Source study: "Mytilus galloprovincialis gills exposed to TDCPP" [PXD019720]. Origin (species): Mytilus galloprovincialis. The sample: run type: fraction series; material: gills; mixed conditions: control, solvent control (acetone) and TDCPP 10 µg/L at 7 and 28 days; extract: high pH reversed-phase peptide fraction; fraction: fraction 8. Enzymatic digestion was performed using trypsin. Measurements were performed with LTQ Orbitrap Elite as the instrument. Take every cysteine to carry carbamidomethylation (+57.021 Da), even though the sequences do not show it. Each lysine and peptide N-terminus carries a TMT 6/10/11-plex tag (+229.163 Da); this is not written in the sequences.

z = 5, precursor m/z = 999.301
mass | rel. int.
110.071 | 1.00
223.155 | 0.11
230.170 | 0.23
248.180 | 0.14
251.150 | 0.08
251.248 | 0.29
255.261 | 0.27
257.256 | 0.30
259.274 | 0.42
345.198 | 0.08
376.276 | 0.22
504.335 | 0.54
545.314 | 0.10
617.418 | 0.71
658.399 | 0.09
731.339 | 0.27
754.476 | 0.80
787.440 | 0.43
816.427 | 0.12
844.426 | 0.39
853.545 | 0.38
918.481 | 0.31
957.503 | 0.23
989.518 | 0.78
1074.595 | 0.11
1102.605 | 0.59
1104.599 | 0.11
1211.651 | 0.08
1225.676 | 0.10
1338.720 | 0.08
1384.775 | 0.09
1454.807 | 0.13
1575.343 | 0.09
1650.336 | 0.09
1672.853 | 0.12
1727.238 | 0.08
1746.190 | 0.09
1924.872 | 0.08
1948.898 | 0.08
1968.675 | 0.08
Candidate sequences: {"DSILEMALHVNDHDEMIIHADAEHLELGCASNSEIVHLQK": "90%"}
Modified residues: only the fixed ones
Explained intensity: 71%
Order not shown by the fragments: S2-I3, H9-V10, N11-L25, E26-C29, A30-I35
Ion assignments: 110.071: immonium H | 223.155: internal LH-CO | 230.170: intact tag | 251.150: internal LH | 345.198: b1 | 376.276: y1 | 504.335: y2 | 545.314: b3 | 617.418: y3 | 658.399: b4 | 754.476: y4 | 787.440: b5 | 844.426: b13-NH3++ | 853.545: y5 | 918.481: b6 | 957.503: y15++ | 989.518: b7 | 1102.605: b8 | 1338.720: b10 | 1454.807: y11